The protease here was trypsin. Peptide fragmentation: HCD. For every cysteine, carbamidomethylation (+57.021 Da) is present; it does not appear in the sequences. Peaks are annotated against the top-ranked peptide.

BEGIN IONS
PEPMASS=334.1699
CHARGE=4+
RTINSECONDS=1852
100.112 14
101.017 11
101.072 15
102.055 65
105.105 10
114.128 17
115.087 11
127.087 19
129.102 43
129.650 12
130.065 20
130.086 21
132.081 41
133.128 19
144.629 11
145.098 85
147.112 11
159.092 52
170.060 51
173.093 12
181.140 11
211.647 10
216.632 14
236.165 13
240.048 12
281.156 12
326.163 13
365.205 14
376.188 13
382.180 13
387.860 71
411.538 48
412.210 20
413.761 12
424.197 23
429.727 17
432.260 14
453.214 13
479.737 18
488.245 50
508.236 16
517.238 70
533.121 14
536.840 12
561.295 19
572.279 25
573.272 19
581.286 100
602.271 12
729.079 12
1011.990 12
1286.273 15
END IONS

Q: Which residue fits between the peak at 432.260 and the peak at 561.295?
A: A residue mass of 129.043, that of glutamate (E), matches the observed gap of 129.035.

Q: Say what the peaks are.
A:
* 102.055 = immonium E
* 129.102 = y1-H2O+
* 130.086 = y1-NH3+
* 145.098 = a2+
* 147.112 = y1+
* 159.092 = immonium W
* 173.093 = b2+
* 216.632 = y3++
* 281.156 = y4++
* 387.860 = y8+++
* 411.538 = y9+++
* 432.260 = y3+
* 479.737 = y7-NH3++
* 488.245 = y7++
* 561.295 = y4+
* 572.279 = y8-H2O++
* 581.286 = y8++

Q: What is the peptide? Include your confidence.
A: TAWREEEREK - near certain, 99%

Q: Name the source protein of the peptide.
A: Transcription elongation factor SPT6 (SUPT6H, Q7KZ85), residues 819 to 828.

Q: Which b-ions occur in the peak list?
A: b2.